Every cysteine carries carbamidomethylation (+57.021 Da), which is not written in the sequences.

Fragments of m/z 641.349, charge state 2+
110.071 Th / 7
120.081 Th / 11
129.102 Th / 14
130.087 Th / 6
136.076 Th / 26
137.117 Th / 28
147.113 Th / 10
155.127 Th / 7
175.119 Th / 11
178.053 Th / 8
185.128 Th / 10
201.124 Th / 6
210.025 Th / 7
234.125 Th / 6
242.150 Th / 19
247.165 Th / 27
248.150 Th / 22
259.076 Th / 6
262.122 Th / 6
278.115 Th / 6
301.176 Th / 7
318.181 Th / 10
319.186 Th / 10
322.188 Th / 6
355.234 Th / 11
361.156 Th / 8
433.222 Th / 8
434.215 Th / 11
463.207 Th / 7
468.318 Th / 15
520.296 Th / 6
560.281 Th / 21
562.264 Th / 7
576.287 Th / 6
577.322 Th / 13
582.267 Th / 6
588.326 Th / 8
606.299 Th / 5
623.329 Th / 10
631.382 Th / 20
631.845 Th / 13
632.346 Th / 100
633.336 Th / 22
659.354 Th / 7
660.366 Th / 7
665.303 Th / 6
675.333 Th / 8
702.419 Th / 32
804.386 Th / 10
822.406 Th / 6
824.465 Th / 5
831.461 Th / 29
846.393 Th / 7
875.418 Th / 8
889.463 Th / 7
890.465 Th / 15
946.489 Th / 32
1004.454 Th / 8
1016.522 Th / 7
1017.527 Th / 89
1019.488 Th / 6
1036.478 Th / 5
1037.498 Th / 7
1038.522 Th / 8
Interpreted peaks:
185.128	y(1)
242.150	y(2)
355.234	y(3)
468.318	y(4)
631.382	y(5)
702.419	y(6)
831.461	y(7)
946.489	y(8)
1017.527	y(9)
577.322	y(10)++
247.165	b(2)-H2O
248.150	b(2)-NH3
319.186	b(3)-NH3
434.215	b(4)-NH3
632.346	precursor-H2O++
136.076	imm(Y)
Candidates, best first:
  QK[+8.0142]ADEAYLIGR[+10.0083]: 0.99
Modified residues: a heavy SILAC label on K2 and a heavy SILAC label on R11; Theoretical neutral mass: 1280.6844 Da; Matched intensity: 53%; Protein: Pyruvate carboxylase, mitochondrial (PC, P11498); Position in protein: 78-88; Taxon: Homo sapiens; Precursor neutral mass: 1280.683 Da; Order not fixed by the main ion series: none

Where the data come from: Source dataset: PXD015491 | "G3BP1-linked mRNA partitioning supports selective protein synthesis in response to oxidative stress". The sample was prepared from Homo sapiens. Experimental condition: strain: PC-3; material: cells; extract: streptavidin pull-down of APEX-biotinylated proteins; silac mix: light empty-vector APEX control and heavy APEX-G3BP1. Digested with trypsin. MS/MS on Orbitrap Fusion Lumos, fragmentation by HCD.